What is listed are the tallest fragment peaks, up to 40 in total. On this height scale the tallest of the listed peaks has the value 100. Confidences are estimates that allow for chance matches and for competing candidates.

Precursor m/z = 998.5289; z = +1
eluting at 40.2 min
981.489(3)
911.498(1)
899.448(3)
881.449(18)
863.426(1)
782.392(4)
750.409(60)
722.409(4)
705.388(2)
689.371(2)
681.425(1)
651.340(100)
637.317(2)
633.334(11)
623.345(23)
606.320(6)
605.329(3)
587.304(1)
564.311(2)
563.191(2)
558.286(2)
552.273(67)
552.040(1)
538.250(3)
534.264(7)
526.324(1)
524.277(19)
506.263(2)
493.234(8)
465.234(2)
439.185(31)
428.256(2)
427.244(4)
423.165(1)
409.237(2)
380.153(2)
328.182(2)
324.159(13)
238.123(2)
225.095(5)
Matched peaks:
b6: 651.340
b5: 552.273
b7: 750.409
b4: 439.185
a6: 623.345
a5: 524.277
b8: 881.449
b3: 324.159
b6-H2O: 633.334
b5-H2O: 534.264
b2: 225.095
a7: 722.409
precursor-NH3: 981.489
VDL internal: 328.182
HVDL internal: 465.234
y8: 911.498
b8-H2O: 863.426
Peptide: SHVDLVVMV (secure)
Elemental formula: C44H75N11O13S | Theoretical neutral mass: 997.5267 Da | Precursor mass error: -5.0 ppm | Explained intensity: 86% | Protein match: Serine--tRNA ligase, cytoplasmic (SARS1, P49591) | Taxon: Homo sapiens

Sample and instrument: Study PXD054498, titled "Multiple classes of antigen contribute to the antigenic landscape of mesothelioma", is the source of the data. Source organism: Homo sapiens. The peptides were analyzed without enzymatic digestion. Measured on Bruker Daltonics timsTOF series.